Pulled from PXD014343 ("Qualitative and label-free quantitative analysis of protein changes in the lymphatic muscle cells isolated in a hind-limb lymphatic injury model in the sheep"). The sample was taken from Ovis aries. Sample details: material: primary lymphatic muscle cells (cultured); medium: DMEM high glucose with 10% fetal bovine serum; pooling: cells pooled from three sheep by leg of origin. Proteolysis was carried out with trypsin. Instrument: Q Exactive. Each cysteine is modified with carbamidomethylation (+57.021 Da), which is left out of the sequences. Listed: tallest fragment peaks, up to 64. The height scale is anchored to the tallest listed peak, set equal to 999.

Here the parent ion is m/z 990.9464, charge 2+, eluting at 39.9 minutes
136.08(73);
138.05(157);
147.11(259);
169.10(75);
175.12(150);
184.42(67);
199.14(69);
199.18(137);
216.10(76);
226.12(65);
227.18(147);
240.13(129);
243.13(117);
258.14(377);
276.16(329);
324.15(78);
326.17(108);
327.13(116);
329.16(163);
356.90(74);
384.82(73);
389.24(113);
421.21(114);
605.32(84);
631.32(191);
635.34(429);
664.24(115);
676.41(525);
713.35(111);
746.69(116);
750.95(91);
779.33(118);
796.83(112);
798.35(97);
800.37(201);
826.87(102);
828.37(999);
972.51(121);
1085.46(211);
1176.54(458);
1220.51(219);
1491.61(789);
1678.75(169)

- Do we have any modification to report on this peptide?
  No, none.

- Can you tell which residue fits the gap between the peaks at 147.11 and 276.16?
  A difference of 129.05 is observed; it matches glutamate (E), residue mass 129.04.

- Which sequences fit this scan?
  DGRPLCEPCYQDTLEK
Estimated probability: 0.99

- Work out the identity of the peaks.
  828.37 [b7] | 1491.61 [b12] | 258.14 [y2-H2O] | 276.16 [y2] | 147.11 [y1] | 1085.46 [b9] | 800.37 [a7] | 329.16 [b3] | 243.13 [internal LE] | 664.24 [internal PCYQD] | 389.24 [y3] | 796.83 [b13++] | 826.87 [y13++] | 605.32 [y5] | 136.08 [imm(Y)]